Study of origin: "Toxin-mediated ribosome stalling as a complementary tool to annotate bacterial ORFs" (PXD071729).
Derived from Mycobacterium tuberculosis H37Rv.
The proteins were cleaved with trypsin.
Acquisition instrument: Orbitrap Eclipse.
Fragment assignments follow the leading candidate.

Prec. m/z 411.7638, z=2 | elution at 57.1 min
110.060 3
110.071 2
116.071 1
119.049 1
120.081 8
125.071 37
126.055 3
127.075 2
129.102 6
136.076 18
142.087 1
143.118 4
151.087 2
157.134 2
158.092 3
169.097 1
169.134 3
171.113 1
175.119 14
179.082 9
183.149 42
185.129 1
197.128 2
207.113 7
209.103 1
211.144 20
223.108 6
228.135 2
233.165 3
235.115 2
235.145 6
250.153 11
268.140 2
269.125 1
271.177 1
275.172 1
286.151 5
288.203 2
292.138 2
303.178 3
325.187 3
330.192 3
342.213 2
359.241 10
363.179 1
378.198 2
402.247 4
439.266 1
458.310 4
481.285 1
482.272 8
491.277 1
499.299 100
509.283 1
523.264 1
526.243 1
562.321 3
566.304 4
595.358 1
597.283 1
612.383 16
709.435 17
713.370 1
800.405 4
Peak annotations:
| m/z | ion |
|---|---|
| 175.119 | y1 |
| 303.178 | y2 |
| 402.247 | y3 |
| 499.299 | y4 |
| 250.153 | y4++ |
| 612.383 | y5 |
| 709.435 | y6 |
| 211.144 | b2 |
| 158.092 | y1-NH3 |
| 286.151 | y2-NH3 |
| 481.285 | y4-H2O |
| 482.272 | y4-NH3 |
| 595.358 | y5-NH3 |
| 183.149 | a2 |
| 169.134 | internal-PV-CO |
| 197.128 | internal-PV |
| 228.135 | internal-VQ |
| 325.187 | internal-PVQ |
Likeliest peptide: LPIPVQR, 99%
Mods: none | Elemental formula: C38H67N11O9 | Calculated mass: 821.5123 Da | Backbone bonds with an ion: 6 of 6 | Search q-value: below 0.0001 | Protein match: Probable chromosome-partitioning protein ParB (parB, P9WIJ9) | Position in protein: 203-209 | Taxon: Mycobacterium tuberculosis | Observed mass: 821.513 Da | Residues whose order the peaks leave open: none